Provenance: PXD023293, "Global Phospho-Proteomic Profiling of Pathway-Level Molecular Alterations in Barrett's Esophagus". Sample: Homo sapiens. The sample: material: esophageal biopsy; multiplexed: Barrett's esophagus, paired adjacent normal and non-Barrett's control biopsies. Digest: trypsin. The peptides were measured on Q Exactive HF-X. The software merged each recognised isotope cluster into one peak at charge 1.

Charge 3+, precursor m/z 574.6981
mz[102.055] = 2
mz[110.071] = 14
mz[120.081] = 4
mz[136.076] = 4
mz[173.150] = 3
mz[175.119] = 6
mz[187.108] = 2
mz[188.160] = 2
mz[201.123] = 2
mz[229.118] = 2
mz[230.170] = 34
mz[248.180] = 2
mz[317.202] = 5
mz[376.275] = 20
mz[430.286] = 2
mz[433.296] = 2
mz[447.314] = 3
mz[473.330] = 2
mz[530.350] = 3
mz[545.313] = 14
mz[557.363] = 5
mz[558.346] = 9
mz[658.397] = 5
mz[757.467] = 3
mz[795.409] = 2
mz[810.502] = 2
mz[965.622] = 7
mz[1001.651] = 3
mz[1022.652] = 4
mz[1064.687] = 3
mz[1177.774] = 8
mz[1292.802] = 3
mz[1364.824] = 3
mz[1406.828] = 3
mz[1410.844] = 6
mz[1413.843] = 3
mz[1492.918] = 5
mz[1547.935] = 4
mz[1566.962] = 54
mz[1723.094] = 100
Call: [TMT6plex]-SLDLVTMK[TMT6plex]K[TMT6plex]
Estimated probability: 99%
Monoisotopic mass: 1721.0730 Da; Mass error: -0.3 ppm; Explained intensity: 29%; Bond coverage: 6 of 8; Neutral mass: 1721.072 Da; Stretches of unproven order: T6-K8
Marked peaks: 230.170 [tag ion] | 317.202 [b1] | 376.275 [y1] | 430.286 [b2] | 545.313 [b3] | 658.397 [b4] | 757.467 [b5] | 965.622 [y4] | 1064.687 [y5] | 1177.774 [y6] | 1292.802 [y7]